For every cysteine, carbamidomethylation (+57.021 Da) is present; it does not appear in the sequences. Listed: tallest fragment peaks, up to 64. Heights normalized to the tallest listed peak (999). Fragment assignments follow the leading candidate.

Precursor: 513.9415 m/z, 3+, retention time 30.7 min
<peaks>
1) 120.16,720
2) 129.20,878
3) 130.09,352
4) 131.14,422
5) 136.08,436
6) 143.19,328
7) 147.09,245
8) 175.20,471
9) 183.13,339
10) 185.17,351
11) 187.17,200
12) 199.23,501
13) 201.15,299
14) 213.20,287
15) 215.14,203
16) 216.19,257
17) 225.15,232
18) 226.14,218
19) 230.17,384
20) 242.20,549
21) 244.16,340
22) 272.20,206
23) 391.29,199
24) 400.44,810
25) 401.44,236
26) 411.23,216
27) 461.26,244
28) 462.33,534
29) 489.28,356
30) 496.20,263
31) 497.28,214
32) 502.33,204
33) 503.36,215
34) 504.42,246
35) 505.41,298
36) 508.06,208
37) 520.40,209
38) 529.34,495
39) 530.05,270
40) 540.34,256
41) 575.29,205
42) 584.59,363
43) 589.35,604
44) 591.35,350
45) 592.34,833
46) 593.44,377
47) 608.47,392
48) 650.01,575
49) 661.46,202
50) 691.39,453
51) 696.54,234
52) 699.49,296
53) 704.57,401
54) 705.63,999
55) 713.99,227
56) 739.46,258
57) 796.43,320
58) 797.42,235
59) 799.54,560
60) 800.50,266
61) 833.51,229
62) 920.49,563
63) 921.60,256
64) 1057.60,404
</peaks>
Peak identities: 175.20 [y1 +R]; 462.33 [y4 +SSI]; 591.35 [y5 +E]; 704.57 [y6 +L]; 833.51 [y7 +E]; 920.49 [y8 +S]; 1057.60 [y9 +H]; 529.34 [y9 2+]; 650.01 [y11 2+ +IQ]; 713.99 [y12 2+ +Q]; 242.20 [b2 +LQ]; 520.40 [y9-H2O 2+]; 225.15 [b2-NH3]; 508.06 [parent-H2O 3+]; 921.60 [y8 M+1]
Proposed peptides:
1) LQIQHSELESSIR: firm
Chemical formula: C65H110N20O23
Mass error: -1.7 ppm
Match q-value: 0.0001
Protein: Uncharacterized protein (A0A913WWD4)
Protein positions: 2349-2361
Neutral mass: 1538.803 Da
Residues whose order the peaks leave open: I3-Q4, S10-I12

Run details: The sample analysed here came from Exaiptasia diaphana. Cleaved with trypsin. Recorded with HCD fragmentation (instrument: Orbitrap Fusion Lumos). The fragment scans are low resolution (about ±0.5 m/z).